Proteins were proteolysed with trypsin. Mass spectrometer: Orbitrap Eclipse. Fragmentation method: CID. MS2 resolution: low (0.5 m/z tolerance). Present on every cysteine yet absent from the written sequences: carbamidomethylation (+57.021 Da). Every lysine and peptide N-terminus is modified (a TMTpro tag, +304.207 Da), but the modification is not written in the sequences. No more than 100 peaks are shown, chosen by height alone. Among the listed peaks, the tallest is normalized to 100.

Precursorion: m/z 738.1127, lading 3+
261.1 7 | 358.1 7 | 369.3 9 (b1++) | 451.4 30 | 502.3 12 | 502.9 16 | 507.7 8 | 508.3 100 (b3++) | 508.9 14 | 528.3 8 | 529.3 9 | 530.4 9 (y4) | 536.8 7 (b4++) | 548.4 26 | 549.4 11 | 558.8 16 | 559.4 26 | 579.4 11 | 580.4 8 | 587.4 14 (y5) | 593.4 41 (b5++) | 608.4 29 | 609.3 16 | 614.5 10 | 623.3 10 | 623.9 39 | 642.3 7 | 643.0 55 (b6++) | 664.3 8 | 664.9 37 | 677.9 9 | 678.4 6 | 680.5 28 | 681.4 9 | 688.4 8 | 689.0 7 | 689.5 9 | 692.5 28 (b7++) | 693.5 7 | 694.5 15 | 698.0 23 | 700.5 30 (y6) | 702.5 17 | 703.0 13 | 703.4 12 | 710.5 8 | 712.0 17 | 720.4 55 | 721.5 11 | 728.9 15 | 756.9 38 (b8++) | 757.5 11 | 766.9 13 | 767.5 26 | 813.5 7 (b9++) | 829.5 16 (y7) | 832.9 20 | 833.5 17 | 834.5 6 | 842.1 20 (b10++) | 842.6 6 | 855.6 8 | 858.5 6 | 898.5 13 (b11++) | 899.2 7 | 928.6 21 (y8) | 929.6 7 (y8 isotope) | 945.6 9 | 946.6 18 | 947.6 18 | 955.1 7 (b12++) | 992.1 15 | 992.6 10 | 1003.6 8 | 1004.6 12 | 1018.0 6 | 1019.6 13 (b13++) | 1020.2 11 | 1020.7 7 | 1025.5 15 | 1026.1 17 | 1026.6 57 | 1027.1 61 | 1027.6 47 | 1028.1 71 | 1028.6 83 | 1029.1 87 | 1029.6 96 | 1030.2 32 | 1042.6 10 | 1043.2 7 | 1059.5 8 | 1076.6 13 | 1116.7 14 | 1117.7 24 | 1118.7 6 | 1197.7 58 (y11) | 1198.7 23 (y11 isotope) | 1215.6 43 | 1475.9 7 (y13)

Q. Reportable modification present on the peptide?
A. None to report.

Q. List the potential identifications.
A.
- KYDGLVVEIGLLER (confident)

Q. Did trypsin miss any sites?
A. 1 missed: after K1.

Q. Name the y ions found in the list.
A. y4, y5, y6, y7, y8, y11 and y13.

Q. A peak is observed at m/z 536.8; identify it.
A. That peak, m/z 536.8, is b4++: the first 4 residues (KYDG), charge 2+.